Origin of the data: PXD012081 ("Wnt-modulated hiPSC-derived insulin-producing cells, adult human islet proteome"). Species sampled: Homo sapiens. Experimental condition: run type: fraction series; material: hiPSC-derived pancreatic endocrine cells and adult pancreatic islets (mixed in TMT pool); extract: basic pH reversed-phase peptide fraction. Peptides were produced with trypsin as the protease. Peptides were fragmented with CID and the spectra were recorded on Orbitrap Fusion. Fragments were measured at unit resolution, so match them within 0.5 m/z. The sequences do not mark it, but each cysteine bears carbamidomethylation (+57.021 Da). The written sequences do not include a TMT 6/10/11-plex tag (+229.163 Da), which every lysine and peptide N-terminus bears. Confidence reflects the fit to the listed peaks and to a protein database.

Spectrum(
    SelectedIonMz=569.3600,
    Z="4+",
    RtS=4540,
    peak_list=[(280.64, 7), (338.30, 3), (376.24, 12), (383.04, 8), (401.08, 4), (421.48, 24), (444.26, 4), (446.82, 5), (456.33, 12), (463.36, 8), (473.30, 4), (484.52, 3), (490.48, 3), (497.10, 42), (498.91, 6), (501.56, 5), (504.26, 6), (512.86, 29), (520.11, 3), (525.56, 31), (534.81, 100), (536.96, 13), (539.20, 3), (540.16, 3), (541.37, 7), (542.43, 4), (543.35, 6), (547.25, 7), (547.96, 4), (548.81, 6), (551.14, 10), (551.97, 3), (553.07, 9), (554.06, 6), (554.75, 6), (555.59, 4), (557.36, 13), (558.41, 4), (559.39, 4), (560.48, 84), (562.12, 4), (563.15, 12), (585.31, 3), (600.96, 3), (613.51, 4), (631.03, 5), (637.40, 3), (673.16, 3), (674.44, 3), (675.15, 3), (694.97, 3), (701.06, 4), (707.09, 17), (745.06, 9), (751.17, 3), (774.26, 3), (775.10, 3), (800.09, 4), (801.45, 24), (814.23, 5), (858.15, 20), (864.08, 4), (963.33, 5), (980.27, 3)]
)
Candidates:
1. SKKDDINLLPSK - high
Modified residues: only the fixed ones
Elemental formula: C91[13C]16H184N20[15N]4O28
Calculated monoisotopic mass: 2273.4130 Da
Explained intensity: 45%
Cleavages seen: 5 of 11
Source protein: Targeting protein for Xklp2 (TPX2, Q9ULW0)
Position in protein: 346-357
Neutral mass: 2273.411 Da
Order not shown by the fragments: S1-K2, K3-N7
Fragment ions:
| m/z | ion |
|---|---|
| 376.24 | y1 |
| 463.36 | y2 |
| 497.10 | b7(3+) |
| 534.81 | b8(3+) or y10(3+) |
| 560.48 | y3 |
| 674.44 | b2 |
| 745.06 | b7(2+) |
| 801.45 | b8(2+) or y10(2+) |
| 858.15 | b9(2+) |